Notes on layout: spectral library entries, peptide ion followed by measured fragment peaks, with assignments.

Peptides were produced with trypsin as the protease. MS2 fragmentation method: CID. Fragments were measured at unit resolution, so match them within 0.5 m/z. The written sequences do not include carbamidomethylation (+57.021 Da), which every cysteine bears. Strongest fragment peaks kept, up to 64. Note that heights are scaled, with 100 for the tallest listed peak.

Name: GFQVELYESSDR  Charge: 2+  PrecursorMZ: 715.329
> 1215.57 5;
> 1140.61 5 b10;
> 1129.53 5;
> 1098.54 7 y9 iso1;
> 1097.46 34 y9;
> 1053.37 12 b9;
> 1017.52 14;
> 1016.49 27;
> 1015.79 5;
> 999.48 18 y8 iso1;
> 998.43 67 y8;
> 980.35 5 y8-H2O;
> 967.48 10 b8 iso1;
> 966.34 31 b8;
> 960.55 5;
> 959.35 11;
> 882.39 5;
> 870.38 14 y7 iso1;
> 869.40 54 y7;
> 856.10 7;
> 838.42 8 b7 iso1;
> 837.37 30 b7;
> 832.45 10;
> 831.44 35;
> 830.45 84;
> 822.43 6;
> 821.42 7;
> 819.41 5 b7-H2O;
> 809.50 5 a7;
> 788.47 6;
> 757.34 19 y6 iso1;
> 756.33 100 y6;
> 738.33 5 y6-H2O;
> 629.35 12;
> 628.35 5;
> 622.55 18;
> 593.24 24 y5;
> 582.22 5;
> 581.23 8;
> 576.27 12;
> 575.26 23 y5-H2O;
> 571.25 5;
> 568.36 6;
> 565.43 5;
> 563.40 6;
> 561.27 22 b5;
> 557.04 8;
> 547.35 8;
> 544.30 5;
> 543.25 7 b5-H2O;
> 510.23 11;
> 465.15 4 y4 iso1;
> 464.19 45 y4;
> 453.29 7;
> 452.21 10;
> 432.26 11 b4;
> 429.22 5;
> 415.54 5;
> 413.27 5;
> 407.17 5;
> 395.30 6;
> 377.26 13 y3;
> 333.23 16 b3;
> 290.17 5 y2
ID confidence: highly likely, 90%

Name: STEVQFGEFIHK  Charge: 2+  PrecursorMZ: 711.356
> 1276.69 8 b11 iso1;
> 1275.63 15 b11;
> 1138.58 7 b10;
> 1105.63 13 y9 iso1;
> 1104.62 27 y9;
> 1103.45 7;
> 1006.51 27 y8 iso1;
> 1005.48 47 y8;
> 989.47 17 y8-NH3 iso1;
> 988.52 33 y8-NH3;
> 987.54 9 y8-H2O;
> 960.53 19;
> 931.16 8;
> 916.78 7;
> 915.56 9;
> 914.64 7;
> 878.46 42;
> 877.46 100 y7;
> 867.49 12;
> 860.55 7;
> 859.50 9 y7-H2O;
> 858.75 5;
> 857.66 8;
> 856.51 10;
> 843.53 6;
> 839.73 20;
> 810.00 7;
> 782.53 7;
> 749.47 5 b7;
> 745.48 16;
> 744.47 17;
> 743.46 8;
> 731.42 30 y6 iso1;
> 730.44 69 y6;
> 630.30 9;
> 629.52 8;
> 618.51 7;
> 617.56 22 y10^2;
> 584.36 8;
> 582.38 5;
> 571.33 12;
> 553.41 6;
> 552.66 11;
> 545.28 10 b5;
> 544.29 24 y4;
> 535.36 6;
> 534.21 6;
> 528.20 6;
> 527.25 8 b5-H2O;
> 510.27 6;
> 509.23 6;
> 495.35 5;
> 494.53 12 y8-H2O^2;
> 447.27 6;
> 417.24 11 b4;
> 399.21 6 b4-H2O;
> 397.30 6 y3;
> 389.28 5 a4;
> 379.24 8 y3-H2O;
> 339.22 5;
> 318.23 12 b3;
> 300.17 19 b3-H2O;
> 284.25 9 y2;
> 266.21 6 y2-H2O
ID confidence: almost certain, 99%

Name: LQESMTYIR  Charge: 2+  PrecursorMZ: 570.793
> 1011.53 3 y8-NH3 iso1;
> 1010.48 7 y8-NH3;
> 999.46 4;
> 998.43 10;
> 980.44 1;
> 966.44 2 b8;
> 955.46 2;
> 901.15 2;
> 900.41 34 y7 iso1;
> 899.43 100 y7;
> 882.46 3;
> 881.43 7 y7-H2O;
> 870.43 7;
> 869.44 22;
> 853.47 1;
> 842.39 7;
> 785.40 3;
> 771.40 10 y6 iso1;
> 770.42 38 y6;
> 752.36 1;
> 740.92 1;
> 732.64 3;
> 714.33 7;
> 707.37 14;
> 706.38 51;
> 705.70 4;
> 698.72 2;
> 690.40 2;
> 684.41 4 y5 iso1;
> 683.37 12 y5;
> 678.37 1;
> 672.35 1;
> 648.26 2;
> 641.53 7;
> 609.26 4;
> 589.31 1 b5;
> 496.38 5;
> 490.83 15;
> 488.39 1;
> 478.25 6;
> 451.40 1;
> 444.32 1;
> 441.22 2;
> 440.25 2;
> 435.24 10;
> 434.37 1;
> 410.32 1;
> 407.25 5;
> 390.23 3;
> 383.34 2;
> 372.22 2 b3 iso1;
> 371.26 7 b3;
> 353.87 15;
> 333.26 2;
> 293.18 3;
> 288.24 3 y2;
> 272.15 6;
> 265.02 1;
> 258.15 2;
> 243.14 2;
> 242.18 20 b2;
> 225.12 6 b2-NH3;
> 208.10 2;
> 175.12 3 y1
ID confidence: highly likely, 90%